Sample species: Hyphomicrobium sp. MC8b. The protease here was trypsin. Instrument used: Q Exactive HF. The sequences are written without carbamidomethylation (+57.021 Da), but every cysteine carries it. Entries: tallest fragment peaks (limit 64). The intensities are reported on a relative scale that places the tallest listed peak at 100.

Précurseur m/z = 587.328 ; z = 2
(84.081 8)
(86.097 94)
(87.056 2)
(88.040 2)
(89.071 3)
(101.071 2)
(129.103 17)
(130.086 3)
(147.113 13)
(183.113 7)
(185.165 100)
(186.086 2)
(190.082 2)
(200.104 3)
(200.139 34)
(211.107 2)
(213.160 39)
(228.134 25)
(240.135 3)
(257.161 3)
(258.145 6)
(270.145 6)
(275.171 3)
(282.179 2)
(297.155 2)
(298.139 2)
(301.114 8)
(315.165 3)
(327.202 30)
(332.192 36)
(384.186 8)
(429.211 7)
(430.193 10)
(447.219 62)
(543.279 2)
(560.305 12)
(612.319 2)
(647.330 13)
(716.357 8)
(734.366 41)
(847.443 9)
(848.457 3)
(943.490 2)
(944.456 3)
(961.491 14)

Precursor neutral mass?
1172.641 Da, which is the difference m/z − 1.00728 multiplied by 2.

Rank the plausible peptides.
VINISSIN(+0.98)GQK - 0.99

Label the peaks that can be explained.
[(147.113, "y1 +K"), (275.171, "y2 +Q"), (332.192, "y3 +G"), (447.219, "y4 +N(+0.98)"), (560.305, "y5 +I"), (647.330, "y6 +S"), (734.366, "y7 +S"), (847.443, "y8 +I"), (961.491, "y9 +N"), (213.160, "b2 +VI"), (327.202, "b3 +N"), (129.103, "y1-18"), (130.086, "y1-17"), (257.161, "y2-18"), (258.145, "y2-17"), (315.165, "y3-17"), (429.211, "y4-18"), (430.193, "y4-17"), (543.279, "y5-17"), (716.357, "y7-18"), (943.490, "y9-18"), (185.165, "a2"), (186.086, "int GQ"), (200.139, "int IN-28"), (228.134, "int IN"), (301.114, "int N(+0.98)GQ"), (84.081, "K-17 immonium"), (86.097, "L/I immonium"), (87.056, "N immonium"), (101.071, "Q immonium")]

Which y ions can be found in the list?
y1, y2, y3, y4, y5, y6, y7, y8 and y9.

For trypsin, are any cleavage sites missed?
No missed sites.

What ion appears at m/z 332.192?
That's y3 at m/z 332.192, in other words the last 3 residues (GQK), charge 1+.

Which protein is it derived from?
3-oxoacyl-[acyl-carrier-protein] reductase /acetoacetyl-CoA reductase (SAMN04488557_2761, A0A1I7NQ42, Hyphomicrobium facile), residues 129 to 139; the same sequence is also encoded elsewhere (other genes: 1).